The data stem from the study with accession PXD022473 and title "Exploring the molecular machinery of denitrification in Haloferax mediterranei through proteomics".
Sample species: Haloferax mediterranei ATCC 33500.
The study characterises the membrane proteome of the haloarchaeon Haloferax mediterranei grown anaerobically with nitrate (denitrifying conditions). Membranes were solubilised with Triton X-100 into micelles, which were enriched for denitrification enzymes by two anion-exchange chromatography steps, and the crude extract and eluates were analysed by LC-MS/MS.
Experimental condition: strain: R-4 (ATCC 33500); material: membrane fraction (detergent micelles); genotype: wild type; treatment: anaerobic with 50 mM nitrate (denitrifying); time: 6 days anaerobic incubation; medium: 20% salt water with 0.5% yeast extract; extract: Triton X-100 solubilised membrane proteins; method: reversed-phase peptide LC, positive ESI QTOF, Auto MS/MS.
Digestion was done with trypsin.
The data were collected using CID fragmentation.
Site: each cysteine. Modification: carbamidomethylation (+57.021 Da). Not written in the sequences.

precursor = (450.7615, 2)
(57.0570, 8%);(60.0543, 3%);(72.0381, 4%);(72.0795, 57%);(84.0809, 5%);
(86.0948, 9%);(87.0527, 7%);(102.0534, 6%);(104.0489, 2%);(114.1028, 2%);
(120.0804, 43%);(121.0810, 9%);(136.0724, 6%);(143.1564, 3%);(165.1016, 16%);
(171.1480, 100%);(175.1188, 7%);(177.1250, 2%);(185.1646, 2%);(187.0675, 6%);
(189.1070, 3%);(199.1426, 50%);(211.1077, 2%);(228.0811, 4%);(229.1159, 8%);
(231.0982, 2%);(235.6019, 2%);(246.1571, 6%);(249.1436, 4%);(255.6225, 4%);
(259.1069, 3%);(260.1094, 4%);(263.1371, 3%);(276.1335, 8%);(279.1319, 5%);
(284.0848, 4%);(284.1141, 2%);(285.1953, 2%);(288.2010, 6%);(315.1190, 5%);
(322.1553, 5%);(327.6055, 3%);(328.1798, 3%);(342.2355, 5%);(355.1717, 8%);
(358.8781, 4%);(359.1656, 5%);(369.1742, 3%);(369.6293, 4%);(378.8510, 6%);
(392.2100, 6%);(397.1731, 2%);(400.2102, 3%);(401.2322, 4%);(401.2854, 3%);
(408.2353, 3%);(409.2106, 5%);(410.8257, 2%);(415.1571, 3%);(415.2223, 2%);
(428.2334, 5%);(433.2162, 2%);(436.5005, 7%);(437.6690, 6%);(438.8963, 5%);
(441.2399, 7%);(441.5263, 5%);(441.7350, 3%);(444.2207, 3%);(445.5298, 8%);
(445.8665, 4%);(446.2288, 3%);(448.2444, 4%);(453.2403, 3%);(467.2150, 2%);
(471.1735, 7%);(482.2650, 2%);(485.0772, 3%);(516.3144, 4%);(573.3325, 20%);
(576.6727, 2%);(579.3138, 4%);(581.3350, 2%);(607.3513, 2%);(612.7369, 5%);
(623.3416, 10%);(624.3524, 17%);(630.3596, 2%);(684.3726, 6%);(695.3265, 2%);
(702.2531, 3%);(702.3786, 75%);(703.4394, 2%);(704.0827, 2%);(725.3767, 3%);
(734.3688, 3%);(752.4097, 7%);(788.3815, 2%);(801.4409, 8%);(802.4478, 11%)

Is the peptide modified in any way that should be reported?
No, there is none to report.

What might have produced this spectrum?
VVEGDLIR, 99%

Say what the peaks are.
mz,ion
175.1188,y1
288.2010,y2
401.2854,y3
516.3144,y4
573.3325,y5
702.3786,y6
801.4409,y7
401.2322,y7^2+
199.1426,b2
684.3726,y6-H2O
171.1480,a2
211.1077,int(VE-H2O)
229.1159,int(VE)
72.0795,imm. V
86.0948,imm. L/I
102.0534,imm. E

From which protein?
Copper-containing nitrite reductase (sufI, I3R1X4), residues 148 to 155.